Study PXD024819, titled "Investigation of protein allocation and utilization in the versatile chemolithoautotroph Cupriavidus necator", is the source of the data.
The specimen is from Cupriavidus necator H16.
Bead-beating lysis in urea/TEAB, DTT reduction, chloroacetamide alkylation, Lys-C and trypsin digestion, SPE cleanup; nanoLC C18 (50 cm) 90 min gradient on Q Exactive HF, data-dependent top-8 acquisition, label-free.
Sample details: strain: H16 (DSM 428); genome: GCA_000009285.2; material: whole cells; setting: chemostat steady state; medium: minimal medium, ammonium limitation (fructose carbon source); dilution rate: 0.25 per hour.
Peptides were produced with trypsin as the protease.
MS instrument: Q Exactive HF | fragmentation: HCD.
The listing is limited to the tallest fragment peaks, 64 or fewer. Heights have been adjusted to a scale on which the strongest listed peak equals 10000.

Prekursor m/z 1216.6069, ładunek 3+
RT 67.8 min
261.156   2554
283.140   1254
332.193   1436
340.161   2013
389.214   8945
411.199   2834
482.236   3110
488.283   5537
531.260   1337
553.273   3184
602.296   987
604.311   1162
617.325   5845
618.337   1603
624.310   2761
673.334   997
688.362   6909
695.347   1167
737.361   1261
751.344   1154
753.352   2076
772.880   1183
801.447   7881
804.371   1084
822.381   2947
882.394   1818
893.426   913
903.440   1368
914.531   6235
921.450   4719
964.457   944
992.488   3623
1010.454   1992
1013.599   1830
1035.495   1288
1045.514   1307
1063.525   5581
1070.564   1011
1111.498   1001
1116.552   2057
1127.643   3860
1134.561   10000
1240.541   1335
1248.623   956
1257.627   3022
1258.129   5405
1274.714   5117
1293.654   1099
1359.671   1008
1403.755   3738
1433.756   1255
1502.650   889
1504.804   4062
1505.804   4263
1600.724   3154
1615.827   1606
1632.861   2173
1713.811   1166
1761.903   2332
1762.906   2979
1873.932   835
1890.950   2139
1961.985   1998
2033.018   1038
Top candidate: FGVSAAAM(+15.99)AVAAAPGAGGAAAAEEQTEFNVILAEVGANK [99%]
PTMs: oxidation on M8 | Chemical formula: C158H251N43O54S | Precursor error: +1.4 ppm | Matched intensity: 79% | Bonds covered: 27 of 38 | Precursor neutral mass: 3646.799 Da
Ions assigned:
* 261.156 = y2
* 283.140 = int. PGAG
* 332.193 = y3
* 340.161 = int. PGAGG
* 389.214 = y4
* 411.199 = int. PGAGGA
* 488.283 = y5
* 604.311 = b7
* 617.325 = y6
* 688.362 = y7
* 751.344 = b8
* 801.447 = y8
* 804.371 = b9-H2O
* 822.381 = b9
* 903.440 = b10-H2O
* 914.531 = y9
* 921.450 = b10
* 992.488 = b11
* 1013.599 = y10
* 1045.514 = b12-H2O
* 1063.525 = b12
* 1070.564 = b13-CH4SO
* 1116.552 = y22++
* 1127.643 = y11
* 1134.561 = b13
* 1248.623 = y26-H2O++
* 1257.627 = y26++
* 1258.129 = y26++ 13C
* 1274.714 = y12
* 1359.671 = b16
* 1403.755 = y13
* 1504.804 = y14
* 1505.804 = y14 13C
* 1615.827 = y15-NH3
* 1632.861 = y15
* 1761.903 = y16
* 1762.906 = y16 13C
* 1873.932 = y17-NH3
* 1890.950 = y17
* 1961.985 = y18
* 2033.018 = y19